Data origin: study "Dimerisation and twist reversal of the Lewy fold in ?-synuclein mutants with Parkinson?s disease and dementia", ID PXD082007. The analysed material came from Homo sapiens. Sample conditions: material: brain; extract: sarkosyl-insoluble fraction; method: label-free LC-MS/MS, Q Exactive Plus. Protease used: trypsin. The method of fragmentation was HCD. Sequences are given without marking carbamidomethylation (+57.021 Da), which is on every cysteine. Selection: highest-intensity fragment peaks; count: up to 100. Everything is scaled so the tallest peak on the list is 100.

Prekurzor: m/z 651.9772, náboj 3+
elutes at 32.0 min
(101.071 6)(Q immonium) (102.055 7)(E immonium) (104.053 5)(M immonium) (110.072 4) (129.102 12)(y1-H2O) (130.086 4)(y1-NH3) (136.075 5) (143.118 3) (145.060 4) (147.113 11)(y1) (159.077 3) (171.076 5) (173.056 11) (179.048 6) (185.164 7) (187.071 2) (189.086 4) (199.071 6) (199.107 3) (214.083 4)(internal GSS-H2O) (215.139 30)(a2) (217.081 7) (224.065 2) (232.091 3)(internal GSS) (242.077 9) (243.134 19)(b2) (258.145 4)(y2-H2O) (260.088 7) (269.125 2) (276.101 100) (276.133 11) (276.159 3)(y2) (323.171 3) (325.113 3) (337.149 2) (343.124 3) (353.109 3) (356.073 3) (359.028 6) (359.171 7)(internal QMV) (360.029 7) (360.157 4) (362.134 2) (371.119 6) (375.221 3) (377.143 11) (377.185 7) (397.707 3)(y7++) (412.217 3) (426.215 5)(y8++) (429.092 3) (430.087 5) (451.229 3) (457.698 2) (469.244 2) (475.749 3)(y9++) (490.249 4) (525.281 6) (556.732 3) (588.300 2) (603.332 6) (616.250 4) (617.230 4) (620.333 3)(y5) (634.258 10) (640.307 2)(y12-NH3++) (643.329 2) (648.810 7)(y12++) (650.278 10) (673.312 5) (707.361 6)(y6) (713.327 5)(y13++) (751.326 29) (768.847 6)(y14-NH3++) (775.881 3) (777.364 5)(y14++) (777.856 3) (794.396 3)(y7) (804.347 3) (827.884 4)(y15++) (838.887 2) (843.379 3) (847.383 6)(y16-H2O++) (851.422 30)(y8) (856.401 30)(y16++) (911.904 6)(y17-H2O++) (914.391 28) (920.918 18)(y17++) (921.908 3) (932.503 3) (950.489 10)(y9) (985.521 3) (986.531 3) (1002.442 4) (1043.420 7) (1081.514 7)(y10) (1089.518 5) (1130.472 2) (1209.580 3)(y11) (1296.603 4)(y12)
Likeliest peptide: IEGTQESQMVGSSSTREK (0.99)
Monoisotopic mass: 1952.9109 Da; Mass error: -0.6 ppm; Matched intensity: 39%; Bond coverage: 15 of 17; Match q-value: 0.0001; Species: Homo sapiens